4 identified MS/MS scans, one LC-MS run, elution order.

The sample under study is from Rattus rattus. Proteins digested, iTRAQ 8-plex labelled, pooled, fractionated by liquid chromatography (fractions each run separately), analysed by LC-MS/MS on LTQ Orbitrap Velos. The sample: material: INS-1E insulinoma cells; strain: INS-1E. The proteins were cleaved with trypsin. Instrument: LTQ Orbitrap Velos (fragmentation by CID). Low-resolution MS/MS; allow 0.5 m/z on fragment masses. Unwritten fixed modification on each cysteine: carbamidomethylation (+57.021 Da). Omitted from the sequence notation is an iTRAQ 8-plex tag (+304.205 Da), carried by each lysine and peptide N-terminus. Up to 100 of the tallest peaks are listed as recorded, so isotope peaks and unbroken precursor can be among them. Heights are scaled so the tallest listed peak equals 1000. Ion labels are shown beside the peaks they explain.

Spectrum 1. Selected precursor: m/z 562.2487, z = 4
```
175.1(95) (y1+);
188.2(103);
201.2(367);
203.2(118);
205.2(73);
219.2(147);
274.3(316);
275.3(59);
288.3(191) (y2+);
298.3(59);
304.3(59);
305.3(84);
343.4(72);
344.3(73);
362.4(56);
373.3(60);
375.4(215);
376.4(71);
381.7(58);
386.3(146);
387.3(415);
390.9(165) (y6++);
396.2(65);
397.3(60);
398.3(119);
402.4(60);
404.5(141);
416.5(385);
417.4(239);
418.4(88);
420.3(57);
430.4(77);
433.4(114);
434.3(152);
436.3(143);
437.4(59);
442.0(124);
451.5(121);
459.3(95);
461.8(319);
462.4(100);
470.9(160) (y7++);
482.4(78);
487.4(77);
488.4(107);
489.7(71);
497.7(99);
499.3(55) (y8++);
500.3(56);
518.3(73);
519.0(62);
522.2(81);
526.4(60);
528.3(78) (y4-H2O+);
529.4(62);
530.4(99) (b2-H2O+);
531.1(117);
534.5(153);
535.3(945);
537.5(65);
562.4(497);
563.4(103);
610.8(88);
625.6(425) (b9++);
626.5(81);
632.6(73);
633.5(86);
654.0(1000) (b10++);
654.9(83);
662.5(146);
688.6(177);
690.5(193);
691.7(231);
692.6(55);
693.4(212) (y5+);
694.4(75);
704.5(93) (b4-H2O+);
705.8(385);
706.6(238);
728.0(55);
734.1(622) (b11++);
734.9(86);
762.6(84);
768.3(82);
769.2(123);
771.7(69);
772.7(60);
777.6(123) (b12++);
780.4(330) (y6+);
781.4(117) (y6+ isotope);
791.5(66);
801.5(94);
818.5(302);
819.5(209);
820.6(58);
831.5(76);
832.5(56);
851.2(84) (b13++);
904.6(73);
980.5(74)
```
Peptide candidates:
1) NESSHGGEFGCSM[+15.9949]EELR (0.99)
Elemental formula: C83[13C]7H140N27[15N]O35S2
Protein match: Plasma membrane calcium-transporting ATPase 2 (Atp2b2, P11506)

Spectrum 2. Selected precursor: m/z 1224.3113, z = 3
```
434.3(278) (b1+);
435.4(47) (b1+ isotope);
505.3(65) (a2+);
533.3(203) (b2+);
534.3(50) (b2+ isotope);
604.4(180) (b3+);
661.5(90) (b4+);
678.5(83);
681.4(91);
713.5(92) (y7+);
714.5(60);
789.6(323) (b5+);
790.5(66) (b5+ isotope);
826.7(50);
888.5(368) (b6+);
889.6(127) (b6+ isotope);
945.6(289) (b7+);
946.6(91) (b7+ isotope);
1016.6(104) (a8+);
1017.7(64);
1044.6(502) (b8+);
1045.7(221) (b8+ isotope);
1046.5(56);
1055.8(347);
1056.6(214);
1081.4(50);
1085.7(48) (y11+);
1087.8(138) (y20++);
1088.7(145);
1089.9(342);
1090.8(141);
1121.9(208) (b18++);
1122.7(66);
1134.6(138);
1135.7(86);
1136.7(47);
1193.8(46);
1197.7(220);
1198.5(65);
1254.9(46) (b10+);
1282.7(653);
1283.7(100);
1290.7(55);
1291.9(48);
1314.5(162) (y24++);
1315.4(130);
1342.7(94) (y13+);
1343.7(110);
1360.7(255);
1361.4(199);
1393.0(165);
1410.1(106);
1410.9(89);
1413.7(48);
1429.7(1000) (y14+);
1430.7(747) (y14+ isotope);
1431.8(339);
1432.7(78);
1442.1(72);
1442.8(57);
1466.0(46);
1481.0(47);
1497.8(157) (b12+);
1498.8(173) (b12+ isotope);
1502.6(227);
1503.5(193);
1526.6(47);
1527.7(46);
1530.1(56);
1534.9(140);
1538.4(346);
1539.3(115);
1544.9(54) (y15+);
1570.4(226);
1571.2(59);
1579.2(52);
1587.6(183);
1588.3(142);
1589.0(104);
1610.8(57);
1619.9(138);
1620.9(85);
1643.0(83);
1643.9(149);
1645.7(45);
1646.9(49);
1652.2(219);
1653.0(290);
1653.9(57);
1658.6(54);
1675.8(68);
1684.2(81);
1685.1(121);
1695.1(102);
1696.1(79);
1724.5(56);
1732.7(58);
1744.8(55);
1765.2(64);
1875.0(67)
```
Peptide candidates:
1) EVAGQVGVPLQDLM[+15.9949]VRNDSPCGTTIGPILASR (0.99)
Elemental formula: C149[13C]7H264N45[15N]O51S2
Protein match: Aspartyl aminopeptidase (Dnpep, A6JW17)

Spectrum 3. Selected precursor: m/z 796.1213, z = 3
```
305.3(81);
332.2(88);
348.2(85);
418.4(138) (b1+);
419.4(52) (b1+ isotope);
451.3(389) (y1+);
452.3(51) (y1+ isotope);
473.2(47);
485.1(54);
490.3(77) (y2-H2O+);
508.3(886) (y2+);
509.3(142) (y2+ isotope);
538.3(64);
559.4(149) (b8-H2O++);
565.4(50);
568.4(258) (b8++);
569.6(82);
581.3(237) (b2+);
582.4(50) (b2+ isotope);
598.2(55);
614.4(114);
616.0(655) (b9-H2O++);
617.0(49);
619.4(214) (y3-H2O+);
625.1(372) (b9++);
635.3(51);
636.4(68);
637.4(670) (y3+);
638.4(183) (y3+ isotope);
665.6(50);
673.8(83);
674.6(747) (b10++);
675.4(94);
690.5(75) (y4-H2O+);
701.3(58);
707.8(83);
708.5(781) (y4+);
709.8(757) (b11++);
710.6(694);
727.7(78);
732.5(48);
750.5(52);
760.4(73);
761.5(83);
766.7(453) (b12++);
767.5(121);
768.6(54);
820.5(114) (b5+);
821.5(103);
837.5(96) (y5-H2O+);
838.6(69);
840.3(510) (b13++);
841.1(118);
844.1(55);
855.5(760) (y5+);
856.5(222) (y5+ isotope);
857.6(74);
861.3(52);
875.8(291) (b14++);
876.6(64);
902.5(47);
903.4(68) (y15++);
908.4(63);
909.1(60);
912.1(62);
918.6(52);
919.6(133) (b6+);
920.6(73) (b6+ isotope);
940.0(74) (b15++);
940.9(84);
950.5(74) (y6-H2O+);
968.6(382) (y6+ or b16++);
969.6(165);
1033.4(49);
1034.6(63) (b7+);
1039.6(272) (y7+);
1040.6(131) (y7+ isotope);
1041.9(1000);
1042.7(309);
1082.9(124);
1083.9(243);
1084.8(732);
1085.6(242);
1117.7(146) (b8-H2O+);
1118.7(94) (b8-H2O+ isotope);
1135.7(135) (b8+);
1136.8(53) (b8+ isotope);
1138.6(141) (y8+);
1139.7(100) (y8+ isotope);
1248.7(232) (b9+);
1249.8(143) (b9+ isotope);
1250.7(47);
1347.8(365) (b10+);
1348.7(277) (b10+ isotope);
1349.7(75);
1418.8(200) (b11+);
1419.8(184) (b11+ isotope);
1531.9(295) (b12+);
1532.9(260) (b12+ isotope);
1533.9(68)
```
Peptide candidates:
1) LYPAAVDTIVAIM[+15.9949]AEGK (0.99)
Elemental formula: C94[13C]14H180N24[15N]2O31S
Protein match: Malignant T-cell-amplified sequence 1 (Mcts1, Q4G009)

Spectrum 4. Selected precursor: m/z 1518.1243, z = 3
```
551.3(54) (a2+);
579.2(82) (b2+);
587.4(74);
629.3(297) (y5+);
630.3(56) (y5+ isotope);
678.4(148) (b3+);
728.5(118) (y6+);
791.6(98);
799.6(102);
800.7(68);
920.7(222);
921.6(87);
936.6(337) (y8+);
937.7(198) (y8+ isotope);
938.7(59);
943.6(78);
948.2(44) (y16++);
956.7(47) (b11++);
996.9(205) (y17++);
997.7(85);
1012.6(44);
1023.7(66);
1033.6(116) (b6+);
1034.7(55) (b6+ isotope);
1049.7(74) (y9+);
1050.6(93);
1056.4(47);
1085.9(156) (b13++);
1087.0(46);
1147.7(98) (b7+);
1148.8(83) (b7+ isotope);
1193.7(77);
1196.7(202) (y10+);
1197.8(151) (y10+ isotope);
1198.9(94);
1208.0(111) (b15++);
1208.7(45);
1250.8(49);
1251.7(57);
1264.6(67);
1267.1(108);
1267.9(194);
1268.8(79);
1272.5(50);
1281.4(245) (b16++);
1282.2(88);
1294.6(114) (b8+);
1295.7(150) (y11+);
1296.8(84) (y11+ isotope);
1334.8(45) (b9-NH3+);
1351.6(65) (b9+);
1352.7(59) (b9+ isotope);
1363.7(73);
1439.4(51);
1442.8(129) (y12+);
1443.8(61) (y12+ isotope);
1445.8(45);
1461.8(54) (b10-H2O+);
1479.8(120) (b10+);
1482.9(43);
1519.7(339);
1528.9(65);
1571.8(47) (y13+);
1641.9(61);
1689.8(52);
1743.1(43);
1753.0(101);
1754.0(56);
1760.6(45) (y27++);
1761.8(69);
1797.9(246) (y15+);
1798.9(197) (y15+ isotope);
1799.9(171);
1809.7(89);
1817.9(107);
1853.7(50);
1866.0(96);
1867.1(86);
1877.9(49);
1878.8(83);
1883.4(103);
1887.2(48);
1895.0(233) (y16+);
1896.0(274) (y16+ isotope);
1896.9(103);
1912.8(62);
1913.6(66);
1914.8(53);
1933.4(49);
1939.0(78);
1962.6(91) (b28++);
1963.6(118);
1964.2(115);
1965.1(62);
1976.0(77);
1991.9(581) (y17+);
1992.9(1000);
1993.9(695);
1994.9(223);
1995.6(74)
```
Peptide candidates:
1) NCVIELNFGQKEEPFFPPPEEFVFIHAVPVEER (0.99)
Elemental formula: C198[13C]14H315N49[15N]2O58S
Protein match: Heterogeneous nuclear ribonucleoprotein U-like protein 2 (Hnrnpul2, A6HZV0)